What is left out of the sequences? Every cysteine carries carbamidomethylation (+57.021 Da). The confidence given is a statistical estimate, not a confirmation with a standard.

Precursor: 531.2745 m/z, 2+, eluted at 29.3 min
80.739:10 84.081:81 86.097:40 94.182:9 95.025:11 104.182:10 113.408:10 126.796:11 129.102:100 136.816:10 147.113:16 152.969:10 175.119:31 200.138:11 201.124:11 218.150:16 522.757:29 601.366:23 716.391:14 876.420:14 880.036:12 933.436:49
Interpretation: KGCDEALLR (confidence 99%)
PTMs: only the fixed ones
Monoisotopic mass: 1060.5335 Da
Explained intensity: 53%
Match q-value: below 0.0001
Order not fixed by the main ion series: E5-L8
Peak labels:
80.739 10 ?
84.081 81 imm(K-17)
86.097 40 imm(L/I)
94.182 9 ?
95.025 11 ?
104.182 10 ?
113.408 10 ?
126.796 11 ?
129.102 100 ?
136.816 10 ?
147.113 16 ?
152.969 10 ?
175.119 31 y1
200.138 11 ?
201.124 11 ?
218.150 16 ?
522.757 29 prec-17^2
601.366 23 y5
716.391 14 y6
876.420 14 y7
880.036 12 ?
933.436 49 y8

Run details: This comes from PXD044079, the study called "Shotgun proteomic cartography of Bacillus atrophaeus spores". Source organism: Bacillus atrophaeus ATCC 9372. Sample conditions: strain: ATCC 9372; material: spores; extract: SDS-PAGE single band, trypsin digest. Digested with trypsin. What were the spectra measured on? Q Exactive HF.